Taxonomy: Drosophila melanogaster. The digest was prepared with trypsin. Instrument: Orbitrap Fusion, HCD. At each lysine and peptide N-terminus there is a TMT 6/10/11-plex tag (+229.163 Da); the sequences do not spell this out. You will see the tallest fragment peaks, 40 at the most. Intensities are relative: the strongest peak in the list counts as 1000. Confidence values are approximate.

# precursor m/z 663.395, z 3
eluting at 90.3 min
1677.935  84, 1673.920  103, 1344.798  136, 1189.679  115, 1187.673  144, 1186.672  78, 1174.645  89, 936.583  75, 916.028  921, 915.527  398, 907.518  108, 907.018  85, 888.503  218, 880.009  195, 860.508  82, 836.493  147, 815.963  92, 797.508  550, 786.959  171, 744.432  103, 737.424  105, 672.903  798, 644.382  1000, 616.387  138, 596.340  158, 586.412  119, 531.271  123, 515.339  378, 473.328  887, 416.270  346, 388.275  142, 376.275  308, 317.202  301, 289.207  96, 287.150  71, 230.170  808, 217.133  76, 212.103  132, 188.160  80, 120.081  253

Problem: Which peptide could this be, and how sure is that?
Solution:
#1 SVVEPFFRPNLPK 99%

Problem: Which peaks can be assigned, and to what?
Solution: 644.382 = b4 | 473.328 = y2 | 230.170 = tag ion | 672.903 = y9++ | 797.508 = y5 | 515.339 = b3 | 416.270 = b2 | 376.275 = y1 | 317.202 = b1 | 120.081 = Imm-F | 888.503 = b6 | 786.959 = y11++ | 596.340 = b8++ | 836.493 = y12++ | 388.275 = a2 | 616.387 = a4 | 1344.798 = y9 | 212.103 = int(PN) | 586.412 = y3 | 737.424 = y10++ | 289.207 = a1 | 1174.645 = b8-NH3 | 860.508 = a6 | 936.583 = y6-NH3

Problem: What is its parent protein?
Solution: RE06583p (Dmel\CG31810, Q8SX47), residues 37 to 49 (shared; other genes: 1).